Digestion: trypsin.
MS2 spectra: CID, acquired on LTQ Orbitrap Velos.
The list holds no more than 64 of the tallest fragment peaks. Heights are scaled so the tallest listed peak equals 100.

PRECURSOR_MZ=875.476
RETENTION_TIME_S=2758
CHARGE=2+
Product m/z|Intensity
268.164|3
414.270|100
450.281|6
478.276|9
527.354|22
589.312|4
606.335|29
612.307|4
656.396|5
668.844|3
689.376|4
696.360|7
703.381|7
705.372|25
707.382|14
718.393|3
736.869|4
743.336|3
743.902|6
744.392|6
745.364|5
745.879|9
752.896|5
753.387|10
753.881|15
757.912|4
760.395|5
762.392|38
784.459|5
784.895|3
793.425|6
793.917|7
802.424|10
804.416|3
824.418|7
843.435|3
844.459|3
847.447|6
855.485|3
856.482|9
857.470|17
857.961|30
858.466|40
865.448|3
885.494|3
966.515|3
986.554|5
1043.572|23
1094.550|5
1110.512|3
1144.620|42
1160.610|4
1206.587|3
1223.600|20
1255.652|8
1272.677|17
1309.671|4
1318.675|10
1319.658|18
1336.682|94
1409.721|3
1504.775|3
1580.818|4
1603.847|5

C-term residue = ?
Residue: lysine (K).

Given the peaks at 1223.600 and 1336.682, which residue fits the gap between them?
Taking the difference yields 113.082, in agreement with leucine or isoleucine (L/I), residue mass 113.084.

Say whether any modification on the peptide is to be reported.
Negative.

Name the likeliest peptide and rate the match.
IINHQTGTTQEIPAVK
Probability: 99%

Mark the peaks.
{"y4": 414.270, "b12": 1336.682, "y11": 1144.620, "y14 2+": 762.392, "b5": 606.335, "y13 2+": 705.372, "y10": 1043.572, "y5": 527.354, "b11": 1223.600, "b12-NH3": 1319.658, "y12": 1272.677, "y14-NH3 2+": 753.881, "b6": 707.382, "b12-H2O": 1318.675, "b15 2+": 802.424, "y14-H2O 2+": 753.387, "b4": 478.276, "y12-NH3": 1255.652, "y13-H2O 2+": 696.360, "b15-NH3 2+": 793.917, "b8-H2O": 847.447, "a4": 450.281, "b15-H2O 2+": 793.425, "y7": 784.459, "y6": 656.396, "y9": 986.554, "b10": 1094.550, "b14 2+": 752.896, "b15": 1603.847, "b11 2+": 612.307, "b5-NH3": 589.312, "b6-H2O": 689.376, "b14": 1504.775, "b8": 865.448, "b12 2+": 668.844, "PAV internal": 268.164, "y8": 885.494}

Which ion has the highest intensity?
It is y4 at m/z 414.270: the last 4 residues (PAVK), charge 1+.

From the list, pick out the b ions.
b4, b5, b6, b8, b10, b11, b12, b14 and b15.